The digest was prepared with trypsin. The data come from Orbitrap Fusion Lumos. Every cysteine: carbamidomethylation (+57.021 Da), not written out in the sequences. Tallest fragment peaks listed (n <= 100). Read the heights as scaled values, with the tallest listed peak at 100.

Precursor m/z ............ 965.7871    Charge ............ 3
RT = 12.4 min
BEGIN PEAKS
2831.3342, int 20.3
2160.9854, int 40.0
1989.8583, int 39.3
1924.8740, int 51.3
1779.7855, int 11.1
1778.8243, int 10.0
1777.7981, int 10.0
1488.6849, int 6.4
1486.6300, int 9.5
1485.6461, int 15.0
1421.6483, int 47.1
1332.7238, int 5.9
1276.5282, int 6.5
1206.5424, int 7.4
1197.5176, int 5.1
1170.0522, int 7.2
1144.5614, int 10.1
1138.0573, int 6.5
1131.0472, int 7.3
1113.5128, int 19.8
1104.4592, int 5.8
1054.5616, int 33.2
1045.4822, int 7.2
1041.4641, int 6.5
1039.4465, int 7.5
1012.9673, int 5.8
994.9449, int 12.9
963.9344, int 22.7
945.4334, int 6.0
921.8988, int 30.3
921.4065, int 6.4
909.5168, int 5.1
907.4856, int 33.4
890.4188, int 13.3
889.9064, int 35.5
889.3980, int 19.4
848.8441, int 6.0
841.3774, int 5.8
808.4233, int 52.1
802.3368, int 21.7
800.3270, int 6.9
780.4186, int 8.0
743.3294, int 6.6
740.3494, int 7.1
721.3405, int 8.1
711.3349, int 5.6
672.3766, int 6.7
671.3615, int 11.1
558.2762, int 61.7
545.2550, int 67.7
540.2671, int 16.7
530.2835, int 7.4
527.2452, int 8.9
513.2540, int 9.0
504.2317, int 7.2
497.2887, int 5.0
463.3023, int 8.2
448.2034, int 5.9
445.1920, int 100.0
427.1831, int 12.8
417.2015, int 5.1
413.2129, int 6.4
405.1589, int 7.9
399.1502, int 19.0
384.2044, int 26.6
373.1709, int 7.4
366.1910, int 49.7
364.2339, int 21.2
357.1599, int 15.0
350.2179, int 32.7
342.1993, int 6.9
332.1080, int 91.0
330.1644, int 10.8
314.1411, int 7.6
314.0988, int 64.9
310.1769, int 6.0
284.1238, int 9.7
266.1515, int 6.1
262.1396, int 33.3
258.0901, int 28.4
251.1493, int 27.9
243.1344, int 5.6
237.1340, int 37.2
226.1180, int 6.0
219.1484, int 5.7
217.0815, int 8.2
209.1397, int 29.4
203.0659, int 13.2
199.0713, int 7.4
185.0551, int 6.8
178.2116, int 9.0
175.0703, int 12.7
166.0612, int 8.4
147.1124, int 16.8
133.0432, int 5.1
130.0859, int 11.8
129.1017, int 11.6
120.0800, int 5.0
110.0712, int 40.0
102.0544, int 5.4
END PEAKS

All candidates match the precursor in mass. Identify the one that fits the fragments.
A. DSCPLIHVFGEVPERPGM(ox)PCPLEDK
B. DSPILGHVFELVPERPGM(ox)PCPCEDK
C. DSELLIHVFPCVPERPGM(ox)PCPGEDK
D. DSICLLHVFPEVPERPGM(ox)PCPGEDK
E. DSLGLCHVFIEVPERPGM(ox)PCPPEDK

Answer: C

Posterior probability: 0.98
Fragment annotation: 147.1124: y1; 262.1396: y2; 448.2034: y4; 545.2550: y5; 802.3368: y7; 1485.6461: y13; 743.3294: y13^2; 921.4065: y16^2; 994.9449: y17^2; 203.0659: b2; 332.1080: b3; 445.1920: b4; 558.2762: b5; 671.3615: b6; 808.4233: b7; 907.4856: b8; 1054.5616: b9; 129.1017: y1-H2O; 130.0859: y1-NH3; 373.1709: y3-H2O; 527.2452: y5-H2O; 1039.4465: y10-CH4SO; 1421.6483: y13-CH4SO; 1777.7981: y16-CH4SO; 889.3980: y16-CH4SO^2; 1924.8740: y17-CH4SO; 2160.9854: y19-CH4SO; 185.0551: b2-H2O; 314.0988: b3-H2O; 427.1831: b4-H2O; 540.2671: b5-H2O; 175.0703: a2; 530.2835: a5; 199.0713: int SE-H2O; 209.1397: int HV-CO; 217.0815: int SE; 237.1340: int HV; 243.1344: int EL; 251.1493: int IH; 258.0901: int PC; 284.1238: int PGE; 330.1644: int SEL; 350.2179: int IHV; 357.1599: int PCV; 364.2339: int LIH; 384.2044: int HVF; 399.1502: int PGED; 405.1589: int FPC; 463.3023: int LIHV; 497.2887: int IHVF; 102.0544: immonium E; 110.0712: immonium H; 120.0800: immonium F; 133.0432: immonium C(cam); 889.9064: y16-CH4SO^2+i